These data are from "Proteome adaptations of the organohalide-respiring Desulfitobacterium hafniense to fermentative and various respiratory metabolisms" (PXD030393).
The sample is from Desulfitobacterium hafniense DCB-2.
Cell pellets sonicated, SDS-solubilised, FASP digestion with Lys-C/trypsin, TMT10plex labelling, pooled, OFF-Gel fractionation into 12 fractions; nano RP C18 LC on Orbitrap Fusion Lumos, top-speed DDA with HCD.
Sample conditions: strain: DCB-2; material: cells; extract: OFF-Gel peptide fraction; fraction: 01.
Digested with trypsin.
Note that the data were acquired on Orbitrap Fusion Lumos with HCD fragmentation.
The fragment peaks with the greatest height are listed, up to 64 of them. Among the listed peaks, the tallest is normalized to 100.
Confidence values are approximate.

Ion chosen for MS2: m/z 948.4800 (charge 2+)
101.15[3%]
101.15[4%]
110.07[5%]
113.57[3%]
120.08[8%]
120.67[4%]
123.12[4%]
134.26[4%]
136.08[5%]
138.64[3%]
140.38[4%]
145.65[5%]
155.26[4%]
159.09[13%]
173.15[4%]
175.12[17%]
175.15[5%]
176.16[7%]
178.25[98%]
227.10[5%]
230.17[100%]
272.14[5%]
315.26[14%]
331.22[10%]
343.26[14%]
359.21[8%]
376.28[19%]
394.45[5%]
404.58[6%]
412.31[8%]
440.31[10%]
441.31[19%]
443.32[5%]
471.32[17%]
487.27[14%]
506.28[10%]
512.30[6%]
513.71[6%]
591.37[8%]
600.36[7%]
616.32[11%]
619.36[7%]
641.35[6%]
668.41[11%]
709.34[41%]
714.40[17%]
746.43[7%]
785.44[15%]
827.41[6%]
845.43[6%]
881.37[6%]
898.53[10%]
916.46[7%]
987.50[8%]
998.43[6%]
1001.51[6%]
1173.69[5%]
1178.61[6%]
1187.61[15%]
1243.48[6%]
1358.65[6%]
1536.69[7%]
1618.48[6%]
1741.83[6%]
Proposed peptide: [TMT6plex]-LQENALSSDFSWNR (firm, 99%)
PTMs: a TMT 6/10/11-plex tag on the N-terminus
Chemical formula: C80[13C]4H127N22[15N]O27
Bonds covered: 8 of 13
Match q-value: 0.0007
Species: Desulfitobacterium hafniense
Observed mass: 1894.945 Da
Interpreted peaks:
  175.12 y1
  709.34 y5
  998.43 y8
  343.26 b1
  471.32 b2
  600.36 b3
  714.40 b4
  785.44 b5
  898.53 b6
  1187.61 b9
  272.14 y2-NH3
  1536.69 y13-NH3
  315.26 a1
  443.32 a2
  120.08 imm F
  159.09 imm W
  230.17 intact tag